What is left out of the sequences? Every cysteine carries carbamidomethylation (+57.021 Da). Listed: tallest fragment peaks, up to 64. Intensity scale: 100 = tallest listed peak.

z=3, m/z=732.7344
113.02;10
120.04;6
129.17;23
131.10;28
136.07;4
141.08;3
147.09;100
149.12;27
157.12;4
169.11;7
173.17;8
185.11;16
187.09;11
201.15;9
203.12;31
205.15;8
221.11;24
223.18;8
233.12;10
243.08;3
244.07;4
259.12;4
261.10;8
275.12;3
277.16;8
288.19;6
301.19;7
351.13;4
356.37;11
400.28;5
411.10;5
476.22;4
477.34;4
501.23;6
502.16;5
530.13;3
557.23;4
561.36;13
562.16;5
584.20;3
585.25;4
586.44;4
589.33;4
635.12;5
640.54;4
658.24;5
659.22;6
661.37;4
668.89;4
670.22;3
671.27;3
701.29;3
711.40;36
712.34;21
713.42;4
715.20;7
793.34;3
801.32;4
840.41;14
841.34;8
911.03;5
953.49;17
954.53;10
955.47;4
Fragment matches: imm. F at 120.04, b2^2+ at 131.10, y1 at 147.09, a2 at 233.12, b2-H2O at 243.08, y2 at 244.07, b2 at 261.10, y3 at 301.19, y7^2+ at 356.37, y4 at 400.28, b4 at 476.22, y5 at 501.23, y11^2+ at 561.36, b5 at 589.33, y7 at 711.40, y7 isotope at 712.34, y8 at 840.41, y8 isotope at 841.34, y9 at 953.49, y9 isotope at 954.53
Interpretation: LFSQLVESGNPALEPLTVGPK - 99%
Mods: none
Precursor error: -1.1 ppm
Intensity explained: 50%
Cleavages seen: 12 of 20
Protein: Gametogenetin-binding protein 2 (Ggnbp2, Q5SV77)
Position in protein: 99-119
Protein's organism: Mus musculus
Order not shown by the fragments: L1-F2, S3-Q4, V6-N10, P11-A12, P15-L16

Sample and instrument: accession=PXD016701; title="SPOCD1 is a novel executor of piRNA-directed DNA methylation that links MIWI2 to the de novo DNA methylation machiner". Species of origin: Mus musculus. The study asks how the piRNA-guided protein MIWI2 directs de novo DNA methylation of young transposable elements in male foetal germ cells. Anti-HA affinity purifications from foetal testes of mice carrying HA-tagged SPOCD1 were compared with the same purification from wild-type testes to find SPOCD1-associated proteins, with lysates treated with benzonase. The sample: material: foetal testis; time: embryonic day 16.5; genotype: Spocd1 HA-tagged (Spocd1HA/+); treatment: benzonase; extract: anti-HA immunoprecipitation. Digestion enzyme: trypsin. For these measurements the instrument was Orbitrap Fusion Lumos and fragmentation was done by HCD. The fragment scans are low resolution (about ±0.5 m/z).